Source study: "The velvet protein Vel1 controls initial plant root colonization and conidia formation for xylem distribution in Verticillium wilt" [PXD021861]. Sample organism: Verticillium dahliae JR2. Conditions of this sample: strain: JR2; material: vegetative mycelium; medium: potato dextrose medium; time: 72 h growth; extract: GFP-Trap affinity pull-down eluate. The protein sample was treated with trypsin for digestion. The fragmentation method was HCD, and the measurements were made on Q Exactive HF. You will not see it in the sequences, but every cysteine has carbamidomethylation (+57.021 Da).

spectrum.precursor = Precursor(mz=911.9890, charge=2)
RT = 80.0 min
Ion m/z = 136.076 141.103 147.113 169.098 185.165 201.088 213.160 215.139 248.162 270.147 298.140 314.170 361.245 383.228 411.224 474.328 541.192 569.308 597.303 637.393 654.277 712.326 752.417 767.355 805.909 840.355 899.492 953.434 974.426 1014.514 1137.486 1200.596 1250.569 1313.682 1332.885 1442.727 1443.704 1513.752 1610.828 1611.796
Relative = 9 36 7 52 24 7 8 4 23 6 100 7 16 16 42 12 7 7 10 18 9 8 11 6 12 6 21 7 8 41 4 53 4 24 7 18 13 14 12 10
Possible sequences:
#1 LVPAELWDFDYLLTK (prob. 99%)
PTMs: none; Error: +4.5 ppm; Intensity explained: 85%; Bonds covered: 13 of 14; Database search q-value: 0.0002
Assignments:
mz,ion
298.140,int(PAE)
1200.596,y(9)
169.098,int(PA)
411.224,int(PAEL)
1014.514,y(8)
141.103,int(PA-CO)
1313.682,y(10)
185.165,a(2)
248.162,y(2)
899.492,y(7)
1442.727,y(11)
637.393,y(5)
361.245,y(3)
1513.752,y(12)
474.328,y(4)
1610.828,y(13)
805.909,y(13)²⁺
752.417,y(6)
597.303,int(PAELW)
136.076,imm Y
712.326,int(PAELWD)
213.160,b(2)
147.113,y(1)
201.088,int(AE)
314.170,int(AEL)
541.192,int(DFDY)
215.139,int(LT)